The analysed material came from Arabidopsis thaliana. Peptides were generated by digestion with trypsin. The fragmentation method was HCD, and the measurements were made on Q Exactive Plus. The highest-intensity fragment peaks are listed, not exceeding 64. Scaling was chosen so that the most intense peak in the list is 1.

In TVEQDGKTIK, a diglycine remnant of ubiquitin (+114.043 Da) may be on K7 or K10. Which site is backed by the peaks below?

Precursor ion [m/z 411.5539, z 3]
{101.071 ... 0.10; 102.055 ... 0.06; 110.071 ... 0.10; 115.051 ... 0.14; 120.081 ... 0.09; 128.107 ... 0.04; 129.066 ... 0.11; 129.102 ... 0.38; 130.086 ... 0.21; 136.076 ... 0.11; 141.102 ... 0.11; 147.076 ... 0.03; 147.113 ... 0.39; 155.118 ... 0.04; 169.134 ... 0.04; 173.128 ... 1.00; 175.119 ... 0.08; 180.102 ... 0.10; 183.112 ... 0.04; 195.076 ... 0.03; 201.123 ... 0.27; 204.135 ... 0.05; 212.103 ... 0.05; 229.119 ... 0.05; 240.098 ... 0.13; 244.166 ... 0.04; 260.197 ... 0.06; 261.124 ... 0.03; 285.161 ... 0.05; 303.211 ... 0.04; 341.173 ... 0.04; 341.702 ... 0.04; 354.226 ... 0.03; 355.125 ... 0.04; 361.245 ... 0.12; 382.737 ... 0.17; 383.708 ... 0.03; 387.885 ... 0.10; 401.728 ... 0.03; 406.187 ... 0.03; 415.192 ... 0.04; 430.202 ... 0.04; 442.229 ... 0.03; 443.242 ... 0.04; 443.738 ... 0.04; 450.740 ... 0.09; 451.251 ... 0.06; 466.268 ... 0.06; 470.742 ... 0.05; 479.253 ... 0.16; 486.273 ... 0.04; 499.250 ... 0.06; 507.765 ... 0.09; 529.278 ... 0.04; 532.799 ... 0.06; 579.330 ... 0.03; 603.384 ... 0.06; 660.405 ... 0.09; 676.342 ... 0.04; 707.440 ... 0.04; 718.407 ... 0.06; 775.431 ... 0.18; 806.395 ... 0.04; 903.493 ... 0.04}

Site assignment: K7 (TVEQDGK[GG]TIK). With the modification on K7 there is a fit to y1 at 147.113, y2 at 260.197 and y3 at 361.245; with it on K10 there is not.

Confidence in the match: 99%
What each peak is:
147.113: y1
260.197: y2
361.245: y3
603.384: y4
660.405: y5
775.431: y6
903.493: y7
201.123: b2
129.102: y1-H2O
130.086: y1-NH3
443.242: y7-H2O²⁺
443.738: y7-NH3²⁺
507.765: y8-H2O²⁺
183.112: b2-H2O
173.128: a2
229.119: int VE
415.192: int DGK[GG]
101.071: immonium Q
102.055: immonium E